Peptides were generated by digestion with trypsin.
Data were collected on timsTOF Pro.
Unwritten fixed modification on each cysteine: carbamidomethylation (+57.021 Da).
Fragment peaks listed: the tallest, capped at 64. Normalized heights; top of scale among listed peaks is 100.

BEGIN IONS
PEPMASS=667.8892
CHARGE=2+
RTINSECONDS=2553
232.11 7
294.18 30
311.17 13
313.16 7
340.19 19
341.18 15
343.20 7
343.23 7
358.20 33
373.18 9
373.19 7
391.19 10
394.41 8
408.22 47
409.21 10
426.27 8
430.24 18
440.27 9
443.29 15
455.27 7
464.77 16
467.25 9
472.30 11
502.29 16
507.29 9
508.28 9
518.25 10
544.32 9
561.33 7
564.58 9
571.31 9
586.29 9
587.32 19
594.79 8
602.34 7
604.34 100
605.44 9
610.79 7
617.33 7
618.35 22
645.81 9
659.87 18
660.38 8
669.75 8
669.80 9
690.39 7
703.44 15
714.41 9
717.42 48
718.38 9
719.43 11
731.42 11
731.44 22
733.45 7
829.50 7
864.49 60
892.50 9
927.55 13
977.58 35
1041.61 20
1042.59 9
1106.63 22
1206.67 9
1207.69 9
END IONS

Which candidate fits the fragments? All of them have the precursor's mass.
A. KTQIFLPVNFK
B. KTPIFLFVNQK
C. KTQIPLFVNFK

The answer is A.

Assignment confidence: secure
Interpreted peaks:
ion	m/z
y2	294.18
b3-18	340.19
b3-17	341.18
b3	358.20
y3-17	391.19
y3	408.22
y4	507.29
y5-17	587.32
y5	604.34
b5	618.35
a6	703.44
b6-17	714.41
y6	717.42
b6	731.44
y7	864.49
b8	927.55
y8	977.58
b9	1041.61
y10	1206.67